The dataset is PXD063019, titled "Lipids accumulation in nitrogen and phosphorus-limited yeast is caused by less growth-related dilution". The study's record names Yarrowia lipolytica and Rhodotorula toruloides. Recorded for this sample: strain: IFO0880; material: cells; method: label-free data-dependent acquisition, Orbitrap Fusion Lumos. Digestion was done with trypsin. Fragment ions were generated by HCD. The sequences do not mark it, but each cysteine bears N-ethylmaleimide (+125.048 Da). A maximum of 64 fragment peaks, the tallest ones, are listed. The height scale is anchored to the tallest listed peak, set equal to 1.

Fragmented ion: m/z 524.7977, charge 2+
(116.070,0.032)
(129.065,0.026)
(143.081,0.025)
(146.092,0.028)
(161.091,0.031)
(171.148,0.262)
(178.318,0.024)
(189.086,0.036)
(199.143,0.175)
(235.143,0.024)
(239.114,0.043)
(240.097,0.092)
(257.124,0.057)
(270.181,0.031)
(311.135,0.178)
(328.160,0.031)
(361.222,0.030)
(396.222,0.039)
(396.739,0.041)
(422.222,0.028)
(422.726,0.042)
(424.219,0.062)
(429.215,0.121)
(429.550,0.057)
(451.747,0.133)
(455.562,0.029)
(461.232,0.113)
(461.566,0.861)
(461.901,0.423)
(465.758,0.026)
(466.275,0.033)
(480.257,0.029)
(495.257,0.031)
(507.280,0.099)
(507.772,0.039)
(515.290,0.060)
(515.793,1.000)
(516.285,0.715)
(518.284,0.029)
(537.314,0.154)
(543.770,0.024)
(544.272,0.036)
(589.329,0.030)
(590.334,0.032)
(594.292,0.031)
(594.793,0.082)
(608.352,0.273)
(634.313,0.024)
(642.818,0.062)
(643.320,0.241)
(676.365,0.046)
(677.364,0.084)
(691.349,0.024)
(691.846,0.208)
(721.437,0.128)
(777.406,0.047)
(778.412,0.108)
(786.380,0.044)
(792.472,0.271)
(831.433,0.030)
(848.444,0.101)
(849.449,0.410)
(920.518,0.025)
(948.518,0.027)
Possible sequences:
1. QQALAAYRK (99%)
Modified residues: none
Monoisotopic mass: 1047.5825 Da
Matched intensity: 43%
Bond coverage: 7 of 8
Precursor neutral mass: 1047.581 Da
Order not fixed by the main ion series: Y7-R8
Explained peaks:
143.081: int(AA)
239.114: b2-H2O
240.097: b2-NH3
257.124: b2
311.135: b3-NH3
328.160: b3
361.222: y6++
396.739: y7++
424.219: b4-NH3
451.747: b8++
466.275: y3
495.257: b5-NH3
515.793: p-H2O++
516.285: p-NH3++
537.314: y4
608.352: y5
721.437: y6
792.472: y7
920.518: y8